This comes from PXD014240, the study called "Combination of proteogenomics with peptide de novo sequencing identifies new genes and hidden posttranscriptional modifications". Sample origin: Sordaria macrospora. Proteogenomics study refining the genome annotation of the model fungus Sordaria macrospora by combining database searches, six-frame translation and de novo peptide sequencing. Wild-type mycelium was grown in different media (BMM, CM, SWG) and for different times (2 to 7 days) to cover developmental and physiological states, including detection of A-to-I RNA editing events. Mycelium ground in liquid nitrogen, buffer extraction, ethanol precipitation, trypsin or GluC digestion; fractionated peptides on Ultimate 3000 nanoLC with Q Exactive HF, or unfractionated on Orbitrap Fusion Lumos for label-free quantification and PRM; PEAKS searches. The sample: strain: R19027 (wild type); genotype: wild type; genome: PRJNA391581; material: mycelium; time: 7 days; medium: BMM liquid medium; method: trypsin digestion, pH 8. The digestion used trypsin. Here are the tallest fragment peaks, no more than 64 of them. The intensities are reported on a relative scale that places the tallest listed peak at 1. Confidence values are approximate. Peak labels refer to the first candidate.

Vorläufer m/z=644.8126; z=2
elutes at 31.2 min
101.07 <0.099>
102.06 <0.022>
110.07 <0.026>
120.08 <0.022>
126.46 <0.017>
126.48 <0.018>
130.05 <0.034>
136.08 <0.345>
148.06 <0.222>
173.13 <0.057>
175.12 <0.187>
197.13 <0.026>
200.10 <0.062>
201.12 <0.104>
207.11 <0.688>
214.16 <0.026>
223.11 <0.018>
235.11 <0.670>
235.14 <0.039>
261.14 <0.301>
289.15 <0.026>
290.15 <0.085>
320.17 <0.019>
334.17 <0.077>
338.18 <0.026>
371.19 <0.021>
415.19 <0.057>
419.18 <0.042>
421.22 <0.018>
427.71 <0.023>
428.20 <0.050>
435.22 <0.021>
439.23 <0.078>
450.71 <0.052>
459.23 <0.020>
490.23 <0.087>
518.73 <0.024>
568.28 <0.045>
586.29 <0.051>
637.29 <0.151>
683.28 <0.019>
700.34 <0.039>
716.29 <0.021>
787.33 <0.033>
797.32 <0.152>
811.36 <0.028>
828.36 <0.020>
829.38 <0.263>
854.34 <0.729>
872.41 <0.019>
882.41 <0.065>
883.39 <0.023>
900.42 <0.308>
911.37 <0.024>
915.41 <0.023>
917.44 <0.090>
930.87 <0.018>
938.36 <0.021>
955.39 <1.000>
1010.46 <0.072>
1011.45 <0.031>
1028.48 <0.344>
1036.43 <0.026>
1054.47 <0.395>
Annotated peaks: 102.06 -> imm E, 110.07 -> imm H, 120.08 -> imm F, 130.05 -> y1-H2O, 148.06 -> y1, 173.13 -> a2, 201.12 -> b2, 261.14 -> y2, 320.17 -> b3-H2O, 338.18 -> b3, 371.19 -> y3-H2O, 415.19 -> b7++, 421.22 -> b4-H2O, 439.23 -> b4, 450.71 -> b8++, 568.28 -> b5-H2O, 586.29 -> b5, 700.34 -> b6, 829.38 -> b7, 882.41 -> b8-H2O, 883.39 -> b8-NH3, 900.42 -> b8, 1011.45 -> b9-NH3, 1028.48 -> b9
Rank 1: LSHTFNEAQIE, firm, 99%
Formula: C56H85N15O20
Share of listed intensity explained: 29%
Backbone bonds with an ion: 9 of 10
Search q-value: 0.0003
Protein's organism: Sordaria macrospora
Precursor neutral mass: 1287.611 Da
Specificity: one end was not made by the enzyme
Stretches of unproven order: L1-S2